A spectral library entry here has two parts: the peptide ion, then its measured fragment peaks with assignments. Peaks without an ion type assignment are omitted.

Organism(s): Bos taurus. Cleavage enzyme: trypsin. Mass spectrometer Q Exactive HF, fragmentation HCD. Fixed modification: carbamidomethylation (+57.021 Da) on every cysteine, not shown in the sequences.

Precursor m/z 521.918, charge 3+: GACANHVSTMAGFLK
147.1124 | 66 [y1] / 260.1973 | 20 [y2] / 289.0965 | 16 [b3] / 464.2886 | 26 [y4] / 535.3242 | 38 [y5] / 602.8110 | 18 [y11^2] / 638.3271 | 23 [y12^2] / 666.3622 | 22 [y6] / 709.8351 | 22 [y13-NH3^2] / 718.3470 | 72 [y13^2] /
767.4070 | 20 [y7] / 854.4389 | 100 [y8] / 953.5109 | 34 [y9]
Confidence: 0.99